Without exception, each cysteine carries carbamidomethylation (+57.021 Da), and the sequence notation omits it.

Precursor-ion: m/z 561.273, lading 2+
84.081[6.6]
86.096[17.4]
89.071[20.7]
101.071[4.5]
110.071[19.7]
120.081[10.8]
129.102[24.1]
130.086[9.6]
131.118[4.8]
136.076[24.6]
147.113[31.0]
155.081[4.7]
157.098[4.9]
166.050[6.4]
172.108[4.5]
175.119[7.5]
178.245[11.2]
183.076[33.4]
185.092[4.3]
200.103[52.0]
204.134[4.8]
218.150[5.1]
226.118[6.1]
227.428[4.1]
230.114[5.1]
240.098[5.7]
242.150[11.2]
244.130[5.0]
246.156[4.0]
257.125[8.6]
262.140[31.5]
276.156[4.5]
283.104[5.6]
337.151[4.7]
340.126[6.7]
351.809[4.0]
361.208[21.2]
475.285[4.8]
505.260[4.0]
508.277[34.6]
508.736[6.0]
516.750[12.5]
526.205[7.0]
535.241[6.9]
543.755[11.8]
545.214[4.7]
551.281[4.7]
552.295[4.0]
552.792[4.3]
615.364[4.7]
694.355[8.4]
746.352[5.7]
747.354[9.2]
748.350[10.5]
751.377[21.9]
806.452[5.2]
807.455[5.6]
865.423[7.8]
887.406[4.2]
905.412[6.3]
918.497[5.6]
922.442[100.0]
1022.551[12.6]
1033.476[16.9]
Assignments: 147.113 (y(1)), 262.140 (y(2)), 361.208 (y(3)), 508.277 (y(4)), 694.355 (y(5)), 751.377 (y(6)), 865.423 (y(7)), 922.442 (y(8)), 200.103 (b(2)), 257.125 (b(3)), 129.102 (y(1)-H2O), 130.086 (y(1)-NH3), 244.130 (y(2)-H2O), 905.412 (y(8)-NH3), 1033.476 (y(9)-NH3), 516.750 (y(9)-H2O^2), 183.076 (b(2)-NH3), 240.098 (b(3)-NH3), 172.108 (a(2)), 84.081 (immonium K-NH3), 101.071 (immonium Q), 120.081 (immonium F)
Assignment: AQGNGWFVDK, probability 0.99
PTMs: none; Chemical formula: C51H72N14O15; Share of listed intensity explained: 59%; Bond coverage: 8 of 9; Observed mass: 1120.531 Da; Termini: one end was not made by the enzyme

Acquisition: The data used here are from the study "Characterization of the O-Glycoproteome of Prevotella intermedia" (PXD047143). Biological source: Prevotella intermedia ATCC 25611 = DSM 20706. Experimental condition: strain: ATCC 25611. Enzymatic digestion was performed using trypsin. Instrument of acquisition: Orbitrap Fusion Lumos.